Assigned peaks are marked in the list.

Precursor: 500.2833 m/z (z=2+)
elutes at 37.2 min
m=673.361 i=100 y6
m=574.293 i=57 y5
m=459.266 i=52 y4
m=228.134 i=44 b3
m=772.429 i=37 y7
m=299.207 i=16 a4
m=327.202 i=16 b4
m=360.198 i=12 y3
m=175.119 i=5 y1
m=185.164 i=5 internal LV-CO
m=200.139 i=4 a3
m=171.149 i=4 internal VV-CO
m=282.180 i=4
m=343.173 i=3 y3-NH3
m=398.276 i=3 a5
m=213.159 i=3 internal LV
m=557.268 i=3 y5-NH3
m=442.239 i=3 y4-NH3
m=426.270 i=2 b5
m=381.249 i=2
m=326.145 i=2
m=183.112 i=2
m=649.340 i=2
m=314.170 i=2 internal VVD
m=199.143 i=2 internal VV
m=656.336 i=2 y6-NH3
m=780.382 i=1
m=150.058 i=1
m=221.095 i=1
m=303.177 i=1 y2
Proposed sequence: GGLVVDVGQR (confidence 99%)
Modified residues: none
Molecular formula: C42H74N14O14
Calculated monoisotopic mass: 998.5509 Da
Error: +1.2 ppm
Share of listed intensity explained: 96%
Bond coverage: 7 of 9
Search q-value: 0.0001

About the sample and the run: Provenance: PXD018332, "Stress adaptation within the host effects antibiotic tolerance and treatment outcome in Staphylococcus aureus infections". organism=Staphylococcus aureus. The study asks how host-mediated stress (acidic pH, neutrophils, murine abscesses) and antibiotic treatment promote antibiotic-tolerant persisters in Staphylococcus aureus. Proteomics of insoluble protein fractions was used to link protein aggregation with dormancy and regrowth. Experimental condition: extract: insoluble protein fraction, trypsin digest. The digesting enzyme was trypsin. Recorded on Q Exactive.